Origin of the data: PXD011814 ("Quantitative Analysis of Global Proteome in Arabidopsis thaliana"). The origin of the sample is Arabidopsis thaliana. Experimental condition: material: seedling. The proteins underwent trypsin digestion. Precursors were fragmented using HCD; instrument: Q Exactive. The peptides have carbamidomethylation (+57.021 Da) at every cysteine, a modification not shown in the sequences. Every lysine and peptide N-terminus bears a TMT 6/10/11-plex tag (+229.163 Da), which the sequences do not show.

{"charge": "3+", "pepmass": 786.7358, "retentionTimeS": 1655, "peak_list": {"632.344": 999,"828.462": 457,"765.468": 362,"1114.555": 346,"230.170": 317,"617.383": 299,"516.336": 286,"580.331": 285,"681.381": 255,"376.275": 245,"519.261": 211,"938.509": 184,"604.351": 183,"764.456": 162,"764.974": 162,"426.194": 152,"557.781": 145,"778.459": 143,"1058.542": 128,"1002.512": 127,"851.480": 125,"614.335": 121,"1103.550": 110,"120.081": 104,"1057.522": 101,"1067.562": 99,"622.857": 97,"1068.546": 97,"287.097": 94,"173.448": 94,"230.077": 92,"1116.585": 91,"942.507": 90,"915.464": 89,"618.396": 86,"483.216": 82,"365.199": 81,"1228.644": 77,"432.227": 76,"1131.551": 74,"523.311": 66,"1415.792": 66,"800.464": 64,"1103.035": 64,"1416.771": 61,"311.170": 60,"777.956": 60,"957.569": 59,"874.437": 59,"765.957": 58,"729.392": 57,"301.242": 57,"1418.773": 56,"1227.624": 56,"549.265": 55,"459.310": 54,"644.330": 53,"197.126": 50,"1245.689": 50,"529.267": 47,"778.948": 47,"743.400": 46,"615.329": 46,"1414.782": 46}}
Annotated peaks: 376.275 is y1 +K; 523.311 is y2 +M[Oxidation]; 580.331 is y3 +G; 681.381 is y4 +T; 1002.512 is y7 +SSF; 1131.551 is y8 +E; 432.227 is b2 +SD; 519.261 is b3 +S; 632.344 is b4 +L; 729.392 is b5 +P; 828.462 is b6 +V; 942.507 is b7 +N; 1057.522 is b8 +D; 1114.555 is b9 +G; 1227.624 is b10 +L; 459.310 is y2-64; 516.336 is y3-64; 617.383 is y4-64; 851.480 is y6-64; 938.509 is y7-64; 614.335 is b4-18; 604.351 is a4; 800.464 is a6; 197.126 is int PV; 230.077 is int ND; 287.097 is int NDG; 311.170 is int PVN; 426.194 is int PVND; 483.216 is int PVNDG; 120.081 is imm(F); 230.170 is tag ion
Possible identities: {"SDSLPVNDGLESSFTGM[Oxidation]K": 0.99}
Mods: oxidation on M17
Chemical formula: C95[13C]8H166N22[15N]2O36S
Calculated monoisotopic mass: 2357.1826 Da
Error: +1.2 ppm
Share of listed intensity explained: 66%